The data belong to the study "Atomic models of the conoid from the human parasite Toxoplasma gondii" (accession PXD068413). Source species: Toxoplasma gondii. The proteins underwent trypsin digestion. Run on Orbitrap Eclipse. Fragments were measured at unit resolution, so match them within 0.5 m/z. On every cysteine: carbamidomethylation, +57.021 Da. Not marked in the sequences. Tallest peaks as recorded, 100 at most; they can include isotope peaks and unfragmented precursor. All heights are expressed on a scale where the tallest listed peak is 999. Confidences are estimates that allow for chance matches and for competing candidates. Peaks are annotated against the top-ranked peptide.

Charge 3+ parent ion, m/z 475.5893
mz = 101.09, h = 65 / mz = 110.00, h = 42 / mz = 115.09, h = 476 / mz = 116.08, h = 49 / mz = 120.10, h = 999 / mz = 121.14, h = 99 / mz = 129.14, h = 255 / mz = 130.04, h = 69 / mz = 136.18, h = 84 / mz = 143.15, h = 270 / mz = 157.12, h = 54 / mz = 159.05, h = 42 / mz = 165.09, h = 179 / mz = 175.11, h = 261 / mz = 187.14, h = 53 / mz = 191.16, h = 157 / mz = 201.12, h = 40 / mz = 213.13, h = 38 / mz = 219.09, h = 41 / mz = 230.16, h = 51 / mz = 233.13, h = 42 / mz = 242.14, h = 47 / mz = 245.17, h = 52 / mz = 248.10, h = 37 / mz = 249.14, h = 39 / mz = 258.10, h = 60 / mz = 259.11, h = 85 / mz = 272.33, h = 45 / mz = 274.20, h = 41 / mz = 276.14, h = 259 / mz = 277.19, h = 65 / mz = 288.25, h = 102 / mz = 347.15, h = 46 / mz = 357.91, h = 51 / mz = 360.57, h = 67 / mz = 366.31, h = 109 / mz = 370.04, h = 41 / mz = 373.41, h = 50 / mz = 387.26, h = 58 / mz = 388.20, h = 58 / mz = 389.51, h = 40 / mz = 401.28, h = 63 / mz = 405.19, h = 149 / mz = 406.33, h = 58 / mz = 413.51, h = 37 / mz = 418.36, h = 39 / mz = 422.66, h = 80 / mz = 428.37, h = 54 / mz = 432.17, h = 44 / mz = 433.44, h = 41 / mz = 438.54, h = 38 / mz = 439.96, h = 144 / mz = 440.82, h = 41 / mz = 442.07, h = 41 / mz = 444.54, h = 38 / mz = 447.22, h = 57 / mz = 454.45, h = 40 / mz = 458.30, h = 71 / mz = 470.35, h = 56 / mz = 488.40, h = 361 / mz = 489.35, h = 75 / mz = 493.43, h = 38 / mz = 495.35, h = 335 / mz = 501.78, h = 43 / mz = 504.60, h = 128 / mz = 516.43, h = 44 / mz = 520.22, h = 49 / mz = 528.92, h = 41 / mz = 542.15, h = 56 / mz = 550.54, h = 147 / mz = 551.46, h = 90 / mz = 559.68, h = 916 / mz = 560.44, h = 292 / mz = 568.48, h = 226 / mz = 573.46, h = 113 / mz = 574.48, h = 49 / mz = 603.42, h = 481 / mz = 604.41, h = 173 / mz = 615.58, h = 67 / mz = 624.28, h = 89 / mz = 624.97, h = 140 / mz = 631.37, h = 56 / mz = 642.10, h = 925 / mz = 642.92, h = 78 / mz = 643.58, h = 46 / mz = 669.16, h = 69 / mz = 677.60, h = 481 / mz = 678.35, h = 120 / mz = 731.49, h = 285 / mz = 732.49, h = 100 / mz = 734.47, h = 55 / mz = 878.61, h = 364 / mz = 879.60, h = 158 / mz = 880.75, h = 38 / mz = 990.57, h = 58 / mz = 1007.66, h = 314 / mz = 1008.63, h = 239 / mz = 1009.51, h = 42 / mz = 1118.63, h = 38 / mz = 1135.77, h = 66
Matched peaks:
* 175.11 = y1
* 288.25 = y2
* 488.40 = y4
* 603.42 = y5
* 731.49 = y6
* 366.31 = y6^2
* 878.61 = y7
* 439.96 = y7^2
* 1007.66 = y8
* 504.60 = y8^2
* 1135.77 = y9
* 568.48 = y9^2
* 642.10 = y10^2
* 677.60 = y11^2
* 143.15 = b2
* 418.36 = b4
* 470.35 = y4-H2O
* 495.35 = y8-H2O^2
* 115.09 = a2
* 120.10 = imm(F)
* 489.35 = y4+i
* 604.41 = y5+i
* 732.49 = y6+i
* 879.60 = y7+i
* 1008.63 = y8+i
Shortlist: {"AAFQEFKDSLLR": 0.99}
Modifications: none
Elemental formula: C65H101N17O19
Calculated mass: 1423.7460 Da
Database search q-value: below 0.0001
Source protein: Guanylate-binding protein, N-terminal domain-containing protein (TGME49_304990, A0A125YQM6)
Position in protein: 529-540
Precursor neutral mass: 1423.746 Da